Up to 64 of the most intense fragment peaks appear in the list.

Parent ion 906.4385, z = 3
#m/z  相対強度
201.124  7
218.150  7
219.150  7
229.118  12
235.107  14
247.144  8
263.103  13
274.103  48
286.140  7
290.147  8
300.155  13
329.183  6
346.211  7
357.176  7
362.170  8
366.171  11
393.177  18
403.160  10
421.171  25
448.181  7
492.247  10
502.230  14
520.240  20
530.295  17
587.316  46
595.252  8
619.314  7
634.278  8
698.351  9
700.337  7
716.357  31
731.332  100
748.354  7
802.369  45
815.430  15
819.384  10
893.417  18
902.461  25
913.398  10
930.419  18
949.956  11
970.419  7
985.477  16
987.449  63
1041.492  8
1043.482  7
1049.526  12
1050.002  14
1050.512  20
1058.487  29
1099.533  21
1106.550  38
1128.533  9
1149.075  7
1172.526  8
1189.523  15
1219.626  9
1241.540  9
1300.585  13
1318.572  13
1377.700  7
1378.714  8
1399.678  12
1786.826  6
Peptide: SADFVVEAIGDDVGTLGFSVEGPSQAK with a sodium ion in place of a proton (+21.982 Da); the site is not settled
Probability correct: 90%
Source protein: Filamin-A (FLNA, P21333)
Species: Homo sapiens
Neutral mass: 2716.294 Da
Assigned peaks:
| m/z | ion |
|---|---|
| 201.12 | y2-NH3 |
| 218.15 | y2 |
| 219.15 | int. FV-CO |
| 229.12 | int. VE |
| 235.11 | int. FS |
| 247.14 | int. FV |
| 263.10 | int. DF |
| 274.10 | b3 |
| 286.14 | int. IGD |
| 300.16 | int. VEA |
| 329.18 | y3-NH3 |
| 346.21 | y3 |
| 357.18 | int. AIGD |
| 362.17 | int. DFV |
| 393.18 | a4 |
| 403.16 | b4-H2O |
| 421.17 | b4 |
| 492.25 | a5 |
| 502.23 | b5-H2O |
| 520.24 | b5 |
| 530.30 | y5 |
| 587.32 | y6 |
| 619.31 | b6 |
| 698.35 | y7-H2O |
| 716.36 | y7 |
| 748.35 | b7 |
| 815.43 | y8 |
| 819.38 | b8 |
| 893.42 | y18++ |
| 902.46 | y9 |
| 949.96 | y19++ |
| 985.48 | y20++ |
| 1041.49 | y21-NH3++ |
| 1049.53 | y10 |
| 1050.00 | y21++ |
| 1050.51 | y21++ isotope |
| 1099.53 | y22++ |
| 1106.55 | y11 |
| 1149.08 | y23++ |
| 1219.63 | y12 |
| 1241.54 | b12 |
| 1377.70 | y14 |
| 1378.71 | y14 isotope |

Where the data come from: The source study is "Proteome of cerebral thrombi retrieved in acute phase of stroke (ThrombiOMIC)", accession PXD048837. Source organism: Homo sapiens. Conditions of this sample: material: cerebral thrombus; clinical group: acute ischemic stroke with large vessel occlusion; treatment: mechanical thrombectomy; extract: gel portion 130-40 kDa, in-gel tryptic digest. Digestion of the proteins employed trypsin. Instrument used: Q Exactive. Fragmentation used: HCD.